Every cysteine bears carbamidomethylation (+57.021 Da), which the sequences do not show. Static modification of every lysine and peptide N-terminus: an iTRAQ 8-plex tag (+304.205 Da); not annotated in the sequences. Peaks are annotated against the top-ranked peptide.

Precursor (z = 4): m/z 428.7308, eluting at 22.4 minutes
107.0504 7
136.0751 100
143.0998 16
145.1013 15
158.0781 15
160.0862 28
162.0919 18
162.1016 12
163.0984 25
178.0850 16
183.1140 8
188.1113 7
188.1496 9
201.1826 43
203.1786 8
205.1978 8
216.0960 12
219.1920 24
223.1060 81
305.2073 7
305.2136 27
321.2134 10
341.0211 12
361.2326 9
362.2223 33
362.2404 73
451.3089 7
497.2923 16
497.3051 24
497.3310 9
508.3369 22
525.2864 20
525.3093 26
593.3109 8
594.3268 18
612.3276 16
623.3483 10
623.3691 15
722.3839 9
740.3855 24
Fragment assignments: {"136.08": "immonium Y", "305.21": "intact tag", "497.31": "a2", "740.39": "b4", "508.34": "y2", "612.33": "b3", "623.37": "y3", "722.38": "b4-H2O"}
Top candidate: GYSQVSYDGK (prob. 0.99)
PTMs: only the fixed ones
Calculated monoisotopic mass: 1710.9038 Da
Explained intensity: 28%
Cleavages seen: 4 of 9
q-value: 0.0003
Measured neutral mass: 1710.894 Da

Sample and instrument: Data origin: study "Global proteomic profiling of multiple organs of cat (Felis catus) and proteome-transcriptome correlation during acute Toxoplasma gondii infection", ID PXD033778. Sample: Felis catus. Sample details: time: 7 days post-infection. Digestion protease: trypsin. Run on TripleTOF 5600.